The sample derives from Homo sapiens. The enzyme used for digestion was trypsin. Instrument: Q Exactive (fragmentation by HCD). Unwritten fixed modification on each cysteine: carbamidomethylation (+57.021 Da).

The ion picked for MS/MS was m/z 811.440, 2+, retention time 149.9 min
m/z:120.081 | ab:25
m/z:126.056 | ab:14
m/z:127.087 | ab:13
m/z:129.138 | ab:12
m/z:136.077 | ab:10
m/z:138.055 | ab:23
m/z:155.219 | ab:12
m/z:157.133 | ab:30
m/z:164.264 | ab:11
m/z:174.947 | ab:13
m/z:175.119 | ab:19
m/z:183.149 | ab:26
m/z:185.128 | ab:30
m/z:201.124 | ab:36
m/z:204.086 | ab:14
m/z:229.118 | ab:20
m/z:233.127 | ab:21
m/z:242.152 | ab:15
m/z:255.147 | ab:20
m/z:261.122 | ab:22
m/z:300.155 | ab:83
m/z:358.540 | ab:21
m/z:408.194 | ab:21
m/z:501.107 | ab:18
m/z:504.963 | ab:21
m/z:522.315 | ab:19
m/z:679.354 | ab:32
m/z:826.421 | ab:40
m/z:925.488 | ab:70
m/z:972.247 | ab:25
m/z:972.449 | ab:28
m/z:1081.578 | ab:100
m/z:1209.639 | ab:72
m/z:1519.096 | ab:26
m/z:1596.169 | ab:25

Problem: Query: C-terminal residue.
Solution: Arginine, i.e. R.

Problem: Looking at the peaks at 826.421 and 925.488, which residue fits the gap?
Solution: The residue mass of valine (V) is 99.068, which matches the gap of 99.067.

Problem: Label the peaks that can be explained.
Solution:
1081.58  y9
300.16  b3
1209.64  y10
925.49  y7
826.42  y6
201.12  int(LD-CO)
679.35  y5
185.13  b2
157.13  a2
120.08  imm(F)
261.12  int(PY)
408.19  int(FPY)
233.13  int(PY-CO)
255.15  y2-NH3
229.12  int(LD)
175.12  y1
242.15  int(LQ)
136.08  imm(Y)

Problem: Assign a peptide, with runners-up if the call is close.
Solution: ALDLQGVVFPYFPR, near certain, 99%

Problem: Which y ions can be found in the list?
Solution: y1, y5, y6, y7, y9 and y10.

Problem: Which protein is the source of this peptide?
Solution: Hyaluronan and proteoglycan link protein 1 (HAPLN1, P10915), residues 153 to 166.